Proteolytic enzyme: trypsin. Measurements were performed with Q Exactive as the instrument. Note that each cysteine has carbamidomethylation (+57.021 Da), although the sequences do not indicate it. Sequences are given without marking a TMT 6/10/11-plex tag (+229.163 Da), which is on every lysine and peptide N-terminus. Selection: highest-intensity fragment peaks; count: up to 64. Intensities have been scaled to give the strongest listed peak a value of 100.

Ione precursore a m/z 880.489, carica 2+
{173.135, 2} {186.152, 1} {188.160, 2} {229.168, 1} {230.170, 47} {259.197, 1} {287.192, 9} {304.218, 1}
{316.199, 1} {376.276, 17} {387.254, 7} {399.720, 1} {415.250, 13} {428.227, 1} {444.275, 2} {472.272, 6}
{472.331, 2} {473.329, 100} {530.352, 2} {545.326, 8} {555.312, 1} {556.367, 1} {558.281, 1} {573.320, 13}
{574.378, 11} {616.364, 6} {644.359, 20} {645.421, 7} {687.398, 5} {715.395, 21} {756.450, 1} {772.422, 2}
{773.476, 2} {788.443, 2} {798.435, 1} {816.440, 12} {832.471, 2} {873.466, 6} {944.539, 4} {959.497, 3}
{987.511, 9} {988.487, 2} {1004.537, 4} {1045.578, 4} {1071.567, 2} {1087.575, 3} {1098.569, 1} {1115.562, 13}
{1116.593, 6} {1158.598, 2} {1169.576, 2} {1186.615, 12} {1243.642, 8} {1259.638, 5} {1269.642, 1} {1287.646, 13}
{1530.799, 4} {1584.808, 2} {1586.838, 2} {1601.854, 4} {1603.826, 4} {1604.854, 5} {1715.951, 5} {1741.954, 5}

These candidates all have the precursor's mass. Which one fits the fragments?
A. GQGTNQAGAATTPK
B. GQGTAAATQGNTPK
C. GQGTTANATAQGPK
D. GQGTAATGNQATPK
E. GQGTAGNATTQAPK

The answer is D, GQGTAATGNQATPK.

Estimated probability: 99%
What each peak is: tag ion (230.170), a1 (259.197), b1 (287.192), y1 (376.276), a2 (387.254), b2 (415.250), a3 (444.275), b3 (472.272), y2 (473.329), a4 (545.326), b4-H2O (555.312), y3-H2O (556.367), b4 (573.320), y3 (574.378), a5 (616.364), b5 (644.359), y4 (645.421), a6 (687.398), b6 (715.395), y5-NH3 (756.450), y5 (773.476), a7 (788.443), b7-H2O (798.435), b7 (816.440), b8 (873.466), y7 (944.539), b9 (987.511), y8 (1045.578), a10 (1087.575), b10 (1115.562), b11-NH3 (1169.576), b11 (1186.615), b12-H2O (1269.642), b12 (1287.646)